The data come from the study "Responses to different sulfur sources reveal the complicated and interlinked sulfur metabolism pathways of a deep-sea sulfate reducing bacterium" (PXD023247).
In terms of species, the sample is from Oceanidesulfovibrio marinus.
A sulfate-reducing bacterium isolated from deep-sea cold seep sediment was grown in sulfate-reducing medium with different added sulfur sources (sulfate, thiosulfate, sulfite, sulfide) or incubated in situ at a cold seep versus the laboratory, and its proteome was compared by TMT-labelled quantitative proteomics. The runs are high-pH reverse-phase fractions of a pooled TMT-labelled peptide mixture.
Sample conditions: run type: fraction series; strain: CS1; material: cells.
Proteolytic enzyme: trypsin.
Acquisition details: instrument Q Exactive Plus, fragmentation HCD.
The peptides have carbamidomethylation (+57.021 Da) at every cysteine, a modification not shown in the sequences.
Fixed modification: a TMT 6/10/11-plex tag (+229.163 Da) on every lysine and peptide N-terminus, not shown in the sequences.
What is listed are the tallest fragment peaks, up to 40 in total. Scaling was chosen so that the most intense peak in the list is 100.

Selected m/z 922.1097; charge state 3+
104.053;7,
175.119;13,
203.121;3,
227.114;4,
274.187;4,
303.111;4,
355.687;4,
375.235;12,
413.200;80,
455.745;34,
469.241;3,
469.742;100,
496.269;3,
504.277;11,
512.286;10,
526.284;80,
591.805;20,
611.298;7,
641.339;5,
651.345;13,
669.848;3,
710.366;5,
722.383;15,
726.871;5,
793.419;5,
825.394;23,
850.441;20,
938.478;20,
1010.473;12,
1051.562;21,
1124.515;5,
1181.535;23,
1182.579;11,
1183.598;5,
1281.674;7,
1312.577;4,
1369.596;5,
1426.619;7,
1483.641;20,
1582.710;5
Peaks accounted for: b(6)++ 469.742, b(7)++ 526.284, b(5)++ 413.200, y(11) 1181.535, b(5) 825.394, b(7) 1051.562, y(15) 1483.641, b(6) 938.478, b(8)++ 591.805, y(8) 850.441, y(6) 722.383, y(1) 175.119, y(5) 651.345, y(3) 375.235, y(9) 1010.473, y(4) 504.277, M immonium 104.053, y(14) 1426.619, b(3) 611.298, b(9) 1281.674, y(10) 1124.515, y(7) 793.419, y(13) 1369.596, y(16) 1582.710, b(4) 710.366, b(9)++ 641.339, b(12)++ 726.871, y(2) 274.187, y(12) 1312.577, b(4)++ 355.687, internal MGN 303.111, b(2) 496.269, b(10)++ 669.848
First choice: EHDVDILMVGGGMGNCGAAFETVR (99%)
Mods: only the fixed ones; Chemical formula: C113[13C]4H187N32[15N]O38S3; Calculated monoisotopic mass: 2763.2981 Da; Error: +3.3 ppm; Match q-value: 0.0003